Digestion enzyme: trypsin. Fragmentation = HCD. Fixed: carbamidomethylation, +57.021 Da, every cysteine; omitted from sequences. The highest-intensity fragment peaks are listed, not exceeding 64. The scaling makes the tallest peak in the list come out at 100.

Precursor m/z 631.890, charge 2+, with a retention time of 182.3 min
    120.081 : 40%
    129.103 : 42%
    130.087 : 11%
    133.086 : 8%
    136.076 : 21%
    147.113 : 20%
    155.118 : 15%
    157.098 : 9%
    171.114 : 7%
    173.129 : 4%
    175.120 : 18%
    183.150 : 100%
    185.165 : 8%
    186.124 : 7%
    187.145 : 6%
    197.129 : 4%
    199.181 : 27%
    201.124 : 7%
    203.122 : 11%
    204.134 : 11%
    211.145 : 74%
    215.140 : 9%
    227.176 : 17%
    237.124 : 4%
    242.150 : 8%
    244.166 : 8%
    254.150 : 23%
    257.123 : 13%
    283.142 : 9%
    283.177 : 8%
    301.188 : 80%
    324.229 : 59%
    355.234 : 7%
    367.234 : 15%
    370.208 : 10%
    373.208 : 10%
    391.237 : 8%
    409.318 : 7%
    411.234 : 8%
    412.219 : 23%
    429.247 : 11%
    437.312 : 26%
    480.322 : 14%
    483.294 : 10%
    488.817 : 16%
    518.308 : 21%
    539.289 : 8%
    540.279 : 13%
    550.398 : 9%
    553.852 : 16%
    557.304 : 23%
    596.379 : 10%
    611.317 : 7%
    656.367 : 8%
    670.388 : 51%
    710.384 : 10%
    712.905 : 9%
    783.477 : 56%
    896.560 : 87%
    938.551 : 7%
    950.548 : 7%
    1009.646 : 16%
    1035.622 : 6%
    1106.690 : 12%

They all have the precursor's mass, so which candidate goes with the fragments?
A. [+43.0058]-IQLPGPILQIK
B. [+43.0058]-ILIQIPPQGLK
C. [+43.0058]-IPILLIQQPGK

Selected: C, [+43.0058]-IPILLIQQPGK.

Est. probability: 0.90
Explained peaks: 129.103 = a1, 130.087 = y1-NH3, 147.113 = y1, 157.098 = b1, 183.150 = int PI-CO, 186.124 = y2-H2O, 199.181 = int IL-CO, 204.134 = y2, 211.145 = int PI, 227.176 = int IL, 242.150 = int IQ, 254.150 = b2, 257.123 = int QQ, 283.142 = int QPG, 283.177 = y3-H2O, 301.188 = y3, 324.229 = int PIL, 355.234 = int LIQ, 367.234 = b3, 370.208 = int IQQ, 411.234 = y4-H2O, 412.219 = y4-NH3, 429.247 = y4, 437.312 = int PILL, 480.322 = b4, 483.294 = int LIQQ, 540.279 = y5-NH3, 550.398 = int PILLI, 553.852 = y10^2+, 557.304 = y5, 670.388 = y6, 783.477 = y7, 896.560 = y8, 1009.646 = y9, 1106.690 = y10